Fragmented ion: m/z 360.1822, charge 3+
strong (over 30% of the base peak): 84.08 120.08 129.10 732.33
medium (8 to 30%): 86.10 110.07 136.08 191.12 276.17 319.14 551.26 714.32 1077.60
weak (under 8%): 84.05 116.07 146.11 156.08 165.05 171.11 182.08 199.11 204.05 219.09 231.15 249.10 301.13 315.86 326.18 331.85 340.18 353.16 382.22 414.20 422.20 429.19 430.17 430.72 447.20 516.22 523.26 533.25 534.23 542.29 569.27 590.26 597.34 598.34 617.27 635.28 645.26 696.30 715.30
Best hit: AFKPTSQHY, probability 99%
Explained intensity: 61%
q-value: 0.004
Protein: Zinc finger protein 280D (ZNF280D, Q6N043)
Protein positions: 85-93
Observed mass: 1077.525 Da
Order taken from the database: A1-F2
Labelled peaks: 182.08 [y1], 319.14 [y2], 447.20 [y3], 534.23 [y4], 635.28 [y5], 732.33 [y6], 430.72 [y7++], 301.13 [y2-H2O], 429.19 [y3-H2O], 430.17 [y3-NH3], 516.22 [y4-H2O], 617.27 [y5-H2O], 714.32 [y6-H2O], 715.30 [y6-NH3], 422.20 [y7-NH3++], 191.12 [a2], 171.11 [internal-PT-CO], 199.11 [internal-PT], 276.17 [internal-FK], 353.16 [internal-SQH], 414.20 [internal-PTSQ], 551.26 [internal-PTSQH], 84.05 [immonium Q-NH3], 84.08 [immonium K-NH3], 110.07 [immonium H], 120.08 [immonium F], 136.08 [immonium Y]

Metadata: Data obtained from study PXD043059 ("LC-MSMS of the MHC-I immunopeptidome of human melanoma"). Source organism: Homo sapiens. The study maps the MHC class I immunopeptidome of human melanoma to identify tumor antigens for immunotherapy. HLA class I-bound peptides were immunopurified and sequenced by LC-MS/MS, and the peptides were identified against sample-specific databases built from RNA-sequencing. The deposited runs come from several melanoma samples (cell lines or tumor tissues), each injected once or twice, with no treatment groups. The sample: extract: MHC class I immunoprecipitated peptides. Protease digestion: not performed. Spectra from orbitrap.